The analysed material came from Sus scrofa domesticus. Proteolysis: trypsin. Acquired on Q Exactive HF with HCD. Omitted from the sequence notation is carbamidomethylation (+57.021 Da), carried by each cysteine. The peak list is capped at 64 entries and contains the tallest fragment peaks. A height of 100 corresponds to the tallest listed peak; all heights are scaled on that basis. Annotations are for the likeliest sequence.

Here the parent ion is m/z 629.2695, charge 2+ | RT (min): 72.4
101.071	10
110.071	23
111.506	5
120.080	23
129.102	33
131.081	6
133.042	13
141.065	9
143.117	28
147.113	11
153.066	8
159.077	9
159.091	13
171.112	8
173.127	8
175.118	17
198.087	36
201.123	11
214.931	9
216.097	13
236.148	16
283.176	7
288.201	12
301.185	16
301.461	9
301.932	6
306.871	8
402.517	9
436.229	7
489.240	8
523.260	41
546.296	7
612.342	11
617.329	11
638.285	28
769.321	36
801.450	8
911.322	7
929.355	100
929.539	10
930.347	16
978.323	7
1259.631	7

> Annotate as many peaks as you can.
- y1 +R, 175.118
- y4 +GGF, 436.229
- y5 +S, 523.260
- y6 +D, 638.285
- y7 +M, 769.321
- y8 +C, 929.355
- b2 +AS, 159.077
- b3 +G, 216.097
- b2-H2O, 141.065
- b3-H2O, 198.087
- a2, 131.081
- int. GI-CO, 143.117
- int. GI, 171.112
- imm(F), 120.080
- imm(C(cam)), 133.042

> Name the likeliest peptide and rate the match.
* ASGICMDSGGFR - 99%

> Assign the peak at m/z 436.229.
The identity of the m/z 436.229 peak is y4: the last 4 residues (GGFR), charge 1+.

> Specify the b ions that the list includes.
b2 and b3.

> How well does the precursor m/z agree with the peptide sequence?
The error is -2.7 ppm relative to the theoretical m/z of 629.2712.